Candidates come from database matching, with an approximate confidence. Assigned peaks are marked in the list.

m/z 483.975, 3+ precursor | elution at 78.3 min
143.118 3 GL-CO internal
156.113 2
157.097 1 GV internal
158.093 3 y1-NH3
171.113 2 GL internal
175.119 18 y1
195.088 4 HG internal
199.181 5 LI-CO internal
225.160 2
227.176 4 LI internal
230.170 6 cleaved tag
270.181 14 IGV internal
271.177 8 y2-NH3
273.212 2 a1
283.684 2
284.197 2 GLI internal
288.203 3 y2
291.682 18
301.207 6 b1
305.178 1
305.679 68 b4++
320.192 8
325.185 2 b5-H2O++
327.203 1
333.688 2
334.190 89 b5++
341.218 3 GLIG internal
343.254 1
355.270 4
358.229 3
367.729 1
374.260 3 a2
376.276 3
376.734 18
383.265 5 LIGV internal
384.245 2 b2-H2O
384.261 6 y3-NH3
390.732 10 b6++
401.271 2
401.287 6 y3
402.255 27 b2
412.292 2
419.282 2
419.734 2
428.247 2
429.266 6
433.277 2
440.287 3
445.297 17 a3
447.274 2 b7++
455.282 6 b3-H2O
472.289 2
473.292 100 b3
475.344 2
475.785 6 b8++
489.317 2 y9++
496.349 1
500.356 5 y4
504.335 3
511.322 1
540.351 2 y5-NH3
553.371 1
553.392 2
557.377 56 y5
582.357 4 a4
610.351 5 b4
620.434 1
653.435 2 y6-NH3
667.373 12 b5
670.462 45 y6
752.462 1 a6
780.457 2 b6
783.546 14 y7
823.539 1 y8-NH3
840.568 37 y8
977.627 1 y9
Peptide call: (+229.16)-ATAHGLIGVLIR
Certainty: firm, 99%
Modifications: a TMT 6/10/11-plex tag on the N-terminus
Molecular formula: C63[13C]4H117N18[15N]O16
Theoretical neutral mass: 1448.9030 Da
Source protein: Elongation factor Ts, mitochondrial (mEFTs, Q9VJC7)

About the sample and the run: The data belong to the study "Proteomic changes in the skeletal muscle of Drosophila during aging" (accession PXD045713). Sample organism: Drosophila melanogaster. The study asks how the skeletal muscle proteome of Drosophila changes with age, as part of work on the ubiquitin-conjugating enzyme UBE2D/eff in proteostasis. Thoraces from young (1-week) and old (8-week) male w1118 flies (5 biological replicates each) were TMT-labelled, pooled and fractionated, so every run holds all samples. The proteins underwent trypsin digestion. Instrument: Orbitrap Fusion, HCD.